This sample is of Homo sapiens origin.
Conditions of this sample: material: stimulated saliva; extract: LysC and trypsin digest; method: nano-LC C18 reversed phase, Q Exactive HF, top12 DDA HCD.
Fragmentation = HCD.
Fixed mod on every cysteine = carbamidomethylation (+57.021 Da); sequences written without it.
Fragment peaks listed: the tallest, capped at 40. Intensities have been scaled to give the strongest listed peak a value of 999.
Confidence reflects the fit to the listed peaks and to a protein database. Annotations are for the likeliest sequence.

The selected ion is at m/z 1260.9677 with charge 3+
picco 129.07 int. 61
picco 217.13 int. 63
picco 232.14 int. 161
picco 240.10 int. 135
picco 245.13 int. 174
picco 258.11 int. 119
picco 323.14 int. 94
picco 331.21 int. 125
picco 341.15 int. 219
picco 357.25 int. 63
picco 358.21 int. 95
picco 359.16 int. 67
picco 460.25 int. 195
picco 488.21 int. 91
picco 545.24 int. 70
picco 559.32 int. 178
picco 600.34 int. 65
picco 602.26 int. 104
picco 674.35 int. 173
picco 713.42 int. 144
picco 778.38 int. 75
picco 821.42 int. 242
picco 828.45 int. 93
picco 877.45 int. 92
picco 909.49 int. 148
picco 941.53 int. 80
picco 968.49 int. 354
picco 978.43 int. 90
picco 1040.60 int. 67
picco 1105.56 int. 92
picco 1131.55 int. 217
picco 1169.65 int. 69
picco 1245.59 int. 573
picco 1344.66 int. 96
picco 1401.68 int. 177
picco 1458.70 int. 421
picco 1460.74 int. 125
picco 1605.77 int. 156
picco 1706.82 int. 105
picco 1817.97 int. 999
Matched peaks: 232.14 (y2 +GR) | 331.21 (y3 +V) | 460.25 (y4 +E) | 559.32 (y5 +V) | 674.35 (y6 +D) | 821.42 (y7 +F) | 968.49 (y8 +F) | 1131.55 (y9 +Y) | 1245.59 (y10 +N) | 1344.66 (y11 +V) | 1401.68 (y12 +G) | 1458.70 (y13 +G) | 1605.77 (y14 +F) | 1706.82 (y15 +T) | 1817.97 (b14) | 909.49 (b14++) | 240.10 (int EQ-H2O) | 258.11 (int EQ) | 341.15 (int EQT-H2O) | 359.16 (int EQT)
Plausible peptides: {"DEYYRRPLQ(+0.98)VLRAREQTFGGVNYFFDVEVGR": "80%", "DEYYRRPLQVLRAREQ(+0.98)TFGGVNYFFDVEVGR": "10%", "DEYYRRPLQVLRAREQTFGGVNYFFDVEVGR with an M+1 precursor": "5%"}
Species: Homo sapiens